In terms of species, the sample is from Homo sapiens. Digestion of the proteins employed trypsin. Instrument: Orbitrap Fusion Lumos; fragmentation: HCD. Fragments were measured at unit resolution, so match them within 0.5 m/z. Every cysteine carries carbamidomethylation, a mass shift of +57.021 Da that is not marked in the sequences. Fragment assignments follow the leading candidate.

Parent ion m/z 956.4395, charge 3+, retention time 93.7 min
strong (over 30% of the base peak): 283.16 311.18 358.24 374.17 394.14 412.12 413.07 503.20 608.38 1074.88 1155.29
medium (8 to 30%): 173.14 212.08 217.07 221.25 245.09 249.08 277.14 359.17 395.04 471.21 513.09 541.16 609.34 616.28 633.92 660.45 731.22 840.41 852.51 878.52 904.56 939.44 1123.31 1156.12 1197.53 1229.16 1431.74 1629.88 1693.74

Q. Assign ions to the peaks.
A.
283.16 → a2
311.18 → b2
358.24 → y3
359.17 → y3 13C
394.14 → b3-H2O
395.04 → b3-H2O 13C
412.12 → b3
471.21 → y4
541.16 → b4-H2O
608.38 → y5
609.34 → y5 13C
852.51 → y7
939.44 → y8
1155.29 → y19^2+
1197.53 → y10
1431.74 → y12
1693.74 → y14

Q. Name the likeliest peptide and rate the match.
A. YFTFPFEEIDFSM(ox)EESMIHLPNK
Chance of being right: 0.99
Alternative assignments: none in contention

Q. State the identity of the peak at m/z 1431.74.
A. Assignment for m/z 1431.74: y12, i.e. the last 12 residues (SMEESMIHLPNK), charge 1+.

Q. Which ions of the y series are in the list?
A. y3, y4, y5, y7, y8, y10, y12, y14 and y19.